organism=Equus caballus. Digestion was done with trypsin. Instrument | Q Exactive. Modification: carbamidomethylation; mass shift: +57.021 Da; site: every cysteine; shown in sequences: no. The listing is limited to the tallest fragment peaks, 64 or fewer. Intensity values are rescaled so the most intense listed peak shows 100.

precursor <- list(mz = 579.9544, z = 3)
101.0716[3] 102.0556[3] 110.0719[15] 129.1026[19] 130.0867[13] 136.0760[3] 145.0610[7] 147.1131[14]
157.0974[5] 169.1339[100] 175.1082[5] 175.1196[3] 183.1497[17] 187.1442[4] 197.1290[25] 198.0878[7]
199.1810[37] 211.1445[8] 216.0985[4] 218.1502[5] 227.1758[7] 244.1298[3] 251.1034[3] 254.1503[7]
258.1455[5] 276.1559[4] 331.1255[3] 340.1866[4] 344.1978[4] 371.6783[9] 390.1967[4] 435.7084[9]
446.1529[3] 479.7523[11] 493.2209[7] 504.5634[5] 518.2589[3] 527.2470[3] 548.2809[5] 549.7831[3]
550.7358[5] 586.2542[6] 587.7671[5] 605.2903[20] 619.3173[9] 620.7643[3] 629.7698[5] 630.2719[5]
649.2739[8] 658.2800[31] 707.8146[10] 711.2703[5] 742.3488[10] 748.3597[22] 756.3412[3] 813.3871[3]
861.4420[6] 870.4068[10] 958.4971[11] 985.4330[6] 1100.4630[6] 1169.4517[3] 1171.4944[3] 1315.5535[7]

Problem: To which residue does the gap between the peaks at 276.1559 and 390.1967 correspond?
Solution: Between the peaks lies a gap of 114.0408, matching asparagine (N), for which the residue mass is 114.0429.

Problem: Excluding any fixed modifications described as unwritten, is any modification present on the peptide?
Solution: Modifications to report: none.

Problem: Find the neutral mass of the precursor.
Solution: By the relation M = (m/z − 1.00728) × 3, M is 1736.841 Da.

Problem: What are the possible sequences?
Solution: LLPVGSADDGAHSQNEK (high, 99%)

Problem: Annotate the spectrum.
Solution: 101.0716 is imm. Q; 102.0556 is imm. E; 110.0719 is imm. H; 129.1026 is y1-H2O; 130.0867 is y1-NH3; 145.0610 is internal GS; 147.1131 is y1; 157.0974 is internal VG; 169.1339 is internal PV-CO; 183.1497 is internal LP-CO; 197.1290 is internal PV; 198.0878 is internal SQ-H2O; 199.1810 is a2; 211.1445 is internal LP; 216.0985 is internal SQ; 227.1758 is b2; 244.1298 is internal VGS; 254.1503 is internal PVG; 258.1455 is y2-H2O; 276.1559 is y2; 331.1255 is internal GSAD; 371.6783 is y6 2+; 390.1967 is y3; 435.7084 is y8 2+; 493.2209 is y9 2+; 504.5634 is y15 3+; 518.2589 is y4; 527.2470 is internal PVGSAD; 550.7358 is y10 2+; 586.2542 is y11 2+; 605.2903 is y5; 620.7643 is y12-H2O 2+; 629.7698 is y12 2+; 630.2719 is y12 2+ 13C; 649.2739 is y13-H2O 2+; 658.2800 is y13 2+; 707.8146 is y14 2+; 742.3488 is y6; 756.3412 is y15 2+; 813.3871 is y7; 870.4068 is y8; 985.4330 is y9; 1100.4630 is y10; 1171.4944 is y11; 1315.5535 is y13